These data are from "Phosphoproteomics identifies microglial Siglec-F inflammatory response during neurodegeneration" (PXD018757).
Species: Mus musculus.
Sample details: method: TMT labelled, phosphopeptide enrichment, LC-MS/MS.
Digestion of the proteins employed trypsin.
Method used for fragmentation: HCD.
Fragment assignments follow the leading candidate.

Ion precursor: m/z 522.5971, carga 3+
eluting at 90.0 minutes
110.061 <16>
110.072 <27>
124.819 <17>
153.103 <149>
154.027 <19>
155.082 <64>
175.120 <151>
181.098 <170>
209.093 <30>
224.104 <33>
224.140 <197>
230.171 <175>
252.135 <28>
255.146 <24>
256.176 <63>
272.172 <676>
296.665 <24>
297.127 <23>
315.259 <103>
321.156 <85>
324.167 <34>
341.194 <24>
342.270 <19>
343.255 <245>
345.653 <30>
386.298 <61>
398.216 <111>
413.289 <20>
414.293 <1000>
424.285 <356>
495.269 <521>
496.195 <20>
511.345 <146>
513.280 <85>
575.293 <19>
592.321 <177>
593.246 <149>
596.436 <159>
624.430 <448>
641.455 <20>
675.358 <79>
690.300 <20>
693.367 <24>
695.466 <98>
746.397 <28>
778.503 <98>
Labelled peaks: 414.293 = b2+, 272.172 = y2+, 495.269 = y5-H3PO4+, 624.430 = b4+, 343.255 = b1+, 592.321 = y6-H3PO4+, 230.171 = whole tag, 596.436 = a4+, 175.120 = y1+, 593.246 = y5+, 511.345 = b3+, 398.216 = y4-H3PO4+, 315.259 = a1+, 778.503 = b6-H3PO4+, 695.466 = b5+, 155.082 = PG internal, 386.298 = a2+, 345.653 = y6++, 252.135 = PPG internal, 296.665 = y6-H3PO4++, 341.194 = y3-H3PO4+, 255.146 = y2-NH3+, 297.127 = y5++, 690.300 = y6+, 496.195 = y4+
Leading candidate: [+229.1629]-LAPLAT[+79.9663]PPGS[+79.9663]PR, probability 0.99
PTMs: a TMT 6/10/11-plex tag on the N-terminus, phosphorylation on T6 and phosphorylation on S10
Elemental formula: C61[13C]4H111N16[15N]O23P2
Share of listed intensity explained: 75%
Precursor neutral mass: 1564.769 Da
Residues whose order the peaks leave open: G9-S10